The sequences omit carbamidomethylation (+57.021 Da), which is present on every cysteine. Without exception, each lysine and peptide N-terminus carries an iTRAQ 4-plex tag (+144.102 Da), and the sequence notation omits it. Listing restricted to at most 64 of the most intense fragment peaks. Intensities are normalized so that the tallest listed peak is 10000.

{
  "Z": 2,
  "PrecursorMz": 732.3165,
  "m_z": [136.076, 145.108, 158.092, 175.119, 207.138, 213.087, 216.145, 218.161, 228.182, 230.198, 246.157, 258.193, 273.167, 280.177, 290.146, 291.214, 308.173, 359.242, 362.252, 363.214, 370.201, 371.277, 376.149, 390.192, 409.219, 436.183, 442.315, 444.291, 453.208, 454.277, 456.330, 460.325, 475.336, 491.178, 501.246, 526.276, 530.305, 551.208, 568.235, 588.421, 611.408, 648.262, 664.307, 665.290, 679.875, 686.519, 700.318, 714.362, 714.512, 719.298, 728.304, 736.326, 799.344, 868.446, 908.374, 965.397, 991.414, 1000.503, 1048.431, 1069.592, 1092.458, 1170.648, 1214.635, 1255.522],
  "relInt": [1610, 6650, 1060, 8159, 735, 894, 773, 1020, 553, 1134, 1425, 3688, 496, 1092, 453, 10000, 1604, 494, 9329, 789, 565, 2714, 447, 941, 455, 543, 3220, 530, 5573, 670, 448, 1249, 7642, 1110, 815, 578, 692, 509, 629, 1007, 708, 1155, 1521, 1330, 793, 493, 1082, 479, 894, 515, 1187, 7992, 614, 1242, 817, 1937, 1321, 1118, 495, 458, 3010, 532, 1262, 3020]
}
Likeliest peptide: YTM(ox)GDAPDYDR
P(correct): 0.99
Runners-up: none
Modifications: oxidation on M3
Elemental formula: C59[13C]3H90N15[15N]O23S
Calculated mass: 1462.6156 Da
Error: +1.9 ppm
Cleavages seen: 9 of 10
Precursor neutral mass: 1462.618 Da
Stretches of unproven order: G4-D5
Identified fragments: {"imm Y": 136.076, "whole tag": 145.108, "y1-NH3": 158.092, "y1": 175.119, "a1": 280.177, "y2": 290.146, "b1": 308.173, "PDY internal": 376.149, "b2": 409.219, "y3-NH3": 436.183, "y3": 453.208, "PDYD internal": 491.178, "y4-NH3": 551.208, "y4": 568.235, "y5-NH3": 648.262, "b5-CH4SO": 664.307, "y5": 665.290, "precursor-CH4SO^2": 700.318, "y6-NH3": 719.298, "b5": 728.304, "y6": 736.326, "b6": 799.344, "y8": 908.374, "y9-CH4SO": 991.414, "y10-CH4SO": 1092.458}

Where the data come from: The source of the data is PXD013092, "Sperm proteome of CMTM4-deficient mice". Organism(s): Mus musculus. Cleaved with trypsin. What were the spectra measured on? Q Exactive.